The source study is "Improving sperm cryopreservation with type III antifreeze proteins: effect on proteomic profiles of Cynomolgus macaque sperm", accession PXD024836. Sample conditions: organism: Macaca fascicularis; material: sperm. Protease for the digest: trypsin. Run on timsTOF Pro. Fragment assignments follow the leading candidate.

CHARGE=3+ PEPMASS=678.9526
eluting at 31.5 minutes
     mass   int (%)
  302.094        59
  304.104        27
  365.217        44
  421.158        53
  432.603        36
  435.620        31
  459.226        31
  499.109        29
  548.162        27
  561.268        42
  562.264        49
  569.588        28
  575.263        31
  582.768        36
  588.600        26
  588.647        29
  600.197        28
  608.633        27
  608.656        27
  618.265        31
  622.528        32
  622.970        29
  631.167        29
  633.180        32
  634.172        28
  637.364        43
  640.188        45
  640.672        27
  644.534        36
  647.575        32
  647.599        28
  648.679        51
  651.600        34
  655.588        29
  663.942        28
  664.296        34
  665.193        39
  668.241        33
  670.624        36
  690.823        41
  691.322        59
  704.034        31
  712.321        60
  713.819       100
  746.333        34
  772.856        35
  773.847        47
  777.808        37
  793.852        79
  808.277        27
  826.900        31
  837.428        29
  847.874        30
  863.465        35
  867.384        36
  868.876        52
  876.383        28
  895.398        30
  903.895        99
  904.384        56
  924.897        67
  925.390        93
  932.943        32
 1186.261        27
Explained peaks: 365.22 [y3] | 637.36 [y5] | 582.77 [y9++] | 712.32 [y11++] | 793.85 [y12++] | 867.38 [y13++] | 924.90 [y14++] | 302.09 [b3]
Likeliest peptide: GEDFYC(+57.02)VTC(+57.02)HETK(+43.01)FAK (25%); else GEDFYC(+57.02)VTC(+57.02)HETKFAK(+43.01) (15%)
Localization is not certain.
Observed mass: 2033.836 Da